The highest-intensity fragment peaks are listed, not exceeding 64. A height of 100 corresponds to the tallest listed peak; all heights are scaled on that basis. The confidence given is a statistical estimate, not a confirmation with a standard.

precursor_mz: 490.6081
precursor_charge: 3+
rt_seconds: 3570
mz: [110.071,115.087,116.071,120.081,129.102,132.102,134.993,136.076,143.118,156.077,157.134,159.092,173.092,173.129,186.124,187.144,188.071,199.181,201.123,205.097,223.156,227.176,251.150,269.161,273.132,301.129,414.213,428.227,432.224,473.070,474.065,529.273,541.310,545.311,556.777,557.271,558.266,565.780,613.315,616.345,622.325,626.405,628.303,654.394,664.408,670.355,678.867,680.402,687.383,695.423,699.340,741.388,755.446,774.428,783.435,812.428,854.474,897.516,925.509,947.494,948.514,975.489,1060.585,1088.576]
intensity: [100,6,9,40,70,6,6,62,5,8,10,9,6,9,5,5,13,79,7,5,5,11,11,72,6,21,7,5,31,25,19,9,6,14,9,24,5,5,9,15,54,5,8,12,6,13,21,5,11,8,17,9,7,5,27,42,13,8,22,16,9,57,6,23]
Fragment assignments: imm(H) at 110.071, y1 at 132.102, imm(Y) at 136.076, a2 at 199.181, b2 at 227.176, y2-H2O at 251.150, y2 at 269.161, int. YH at 301.129, y3-H2O at 414.213, int. AREA at 428.227, y3 at 432.224, y4 at 545.311, y11-H2O++ at 613.315, y5 at 616.345, y11++ at 622.325, b6 at 654.394, y12-NH3++ at 670.355, y12++ at 678.867, y6 at 687.383, a7 at 755.446, b7 at 783.435, b8 at 854.474, a9 at 897.516, b9 at 925.509
Rank 1: LIAREAEAAIYHL (confidence 0.99)
Monoisotopic mass: 1468.8038 Da
Precursor mass error: -0.9 ppm
Explained intensity: 54%
Backbone bonds with an ion: 9 of 12
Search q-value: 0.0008
Neutral mass: 1468.802 Da

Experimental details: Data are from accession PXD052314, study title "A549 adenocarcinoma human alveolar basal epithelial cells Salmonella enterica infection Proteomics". The study's record names Escherichia coli and Homo sapiens. Sample details: strain: A549; material: cells. Protease treatment was omitted before the peptides were measured. Acquisition: HCD on Orbitrap Exploris 480.